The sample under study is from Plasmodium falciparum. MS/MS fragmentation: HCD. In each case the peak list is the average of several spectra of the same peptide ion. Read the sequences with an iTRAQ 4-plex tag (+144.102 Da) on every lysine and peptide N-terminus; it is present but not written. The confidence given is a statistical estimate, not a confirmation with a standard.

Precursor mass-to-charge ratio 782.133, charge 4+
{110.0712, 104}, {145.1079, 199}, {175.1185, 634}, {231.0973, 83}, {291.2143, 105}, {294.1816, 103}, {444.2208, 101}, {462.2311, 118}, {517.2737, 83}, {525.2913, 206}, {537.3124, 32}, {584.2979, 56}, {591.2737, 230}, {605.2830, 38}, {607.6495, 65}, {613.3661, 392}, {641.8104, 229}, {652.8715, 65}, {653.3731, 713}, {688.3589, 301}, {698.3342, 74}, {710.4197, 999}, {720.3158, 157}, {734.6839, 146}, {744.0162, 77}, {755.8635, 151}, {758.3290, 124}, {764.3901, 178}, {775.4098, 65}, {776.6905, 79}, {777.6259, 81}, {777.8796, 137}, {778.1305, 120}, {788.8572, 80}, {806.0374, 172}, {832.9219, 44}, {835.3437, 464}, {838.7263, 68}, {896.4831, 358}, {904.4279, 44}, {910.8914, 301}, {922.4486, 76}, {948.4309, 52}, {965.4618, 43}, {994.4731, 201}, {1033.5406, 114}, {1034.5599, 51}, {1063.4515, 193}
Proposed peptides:
1) SETEEDLDLERDEDKHDAPPVIER 99%
Modified residues: only the fixed ones | Elemental formula: C125[13C]6H209N35[15N]2O51 | Cleavages seen: 17 of 23 | Residues whose order the peaks leave open: L9-E10, E13-D14, D17-A18, P20-E23
Fragment assignments: Imm-H = 110.0712, tag ion = 145.1079, y(1) = 175.1185, internal ET = 231.0973, internal PPV = 294.1816, b(3)-H2O = 444.2208, b(3) = 462.2311, y(9)++ = 517.2737, internal DKH = 525.2913, b(4) = 591.2737, y(14)+++ = 607.6495, y(5) = 613.3661, y(10)++ = 653.3731, y(16)+++ = 688.3589, b(15)+++ = 698.3342, y(6) = 710.4197, b(5) = 720.3158, b(16)+++ = 744.0162, y(18)+++ = 764.3901, y(12)++ = 775.4098, p-H2O++++ = 777.6259, p-NH3++++ = 777.8796, p-NH3++++ isotope = 778.1305, b(12)++ = 788.8572, b(18)+++ = 806.0374, y(13)++ = 832.9219, b(6) = 835.3437, y(8) = 896.4831, b(14)++ = 910.8914, y(22)+++ = 922.4486, b(7) = 948.4309, y(23)+++ = 965.4618, y(9) = 1033.5406, y(9) isotope = 1034.5599, b(8) = 1063.4515